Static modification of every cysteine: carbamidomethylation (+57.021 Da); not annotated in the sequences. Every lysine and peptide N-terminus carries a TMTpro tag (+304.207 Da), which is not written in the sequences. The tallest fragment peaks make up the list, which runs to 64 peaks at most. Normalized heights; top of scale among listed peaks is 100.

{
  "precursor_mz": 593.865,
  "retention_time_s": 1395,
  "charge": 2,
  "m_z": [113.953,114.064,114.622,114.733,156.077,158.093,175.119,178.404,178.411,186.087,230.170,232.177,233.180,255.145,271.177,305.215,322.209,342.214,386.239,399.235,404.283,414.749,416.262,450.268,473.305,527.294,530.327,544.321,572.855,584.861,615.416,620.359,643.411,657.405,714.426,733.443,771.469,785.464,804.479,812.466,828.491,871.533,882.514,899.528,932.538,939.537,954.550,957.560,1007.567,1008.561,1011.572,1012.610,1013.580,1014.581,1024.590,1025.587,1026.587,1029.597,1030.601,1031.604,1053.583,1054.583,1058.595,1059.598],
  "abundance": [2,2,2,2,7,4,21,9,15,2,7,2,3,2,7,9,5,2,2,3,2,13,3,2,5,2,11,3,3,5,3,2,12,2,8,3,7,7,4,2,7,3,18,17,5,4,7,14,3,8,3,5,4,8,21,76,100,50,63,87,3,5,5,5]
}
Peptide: PAGLQGALR
Est. probability: 99%
Modified residues: only the fixed ones | Theoretical neutral mass: 1185.7154 Da | Bond coverage: 8 of 8 | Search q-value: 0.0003 | From protein: Dihydroorotate dehydrogenase (quinone), mitochondrial (DHODH, Q02127) | Protein positions: 289-297 | Precursor neutral mass: 1185.715 Da | Stretches of unproven order: none
Fragment ions: [(158.093, "y1-NH3"), (175.119, "y1"), (271.177, "y2-NH3"), (305.215, "tag ion"), (342.214, "y3-NH3"), (399.235, "y4-NH3"), (416.262, "y4"), (473.305, "b2"), (527.294, "y5-NH3"), (530.327, "b3"), (544.321, "y5"), (584.861, "prec-H2O++"), (615.416, "a4"), (643.411, "b4"), (657.405, "y6"), (714.426, "y7"), (771.469, "b5"), (785.464, "y8"), (828.491, "b6"), (871.533, "a7"), (899.528, "b7"), (1012.610, "b8")]

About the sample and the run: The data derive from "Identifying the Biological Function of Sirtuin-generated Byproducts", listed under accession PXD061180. Material from Homo sapiens was analysed. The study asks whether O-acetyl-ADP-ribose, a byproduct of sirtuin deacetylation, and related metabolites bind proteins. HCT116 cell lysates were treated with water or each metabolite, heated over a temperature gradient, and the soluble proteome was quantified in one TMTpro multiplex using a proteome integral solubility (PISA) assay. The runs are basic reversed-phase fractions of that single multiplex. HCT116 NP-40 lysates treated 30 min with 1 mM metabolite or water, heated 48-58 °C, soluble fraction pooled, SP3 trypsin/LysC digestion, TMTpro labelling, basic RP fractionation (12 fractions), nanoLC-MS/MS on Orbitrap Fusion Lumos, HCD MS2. Digestion of the proteins employed trypsin. The peptide ions were fragmented by HCD; the mass spectrometer was Orbitrap Fusion Lumos.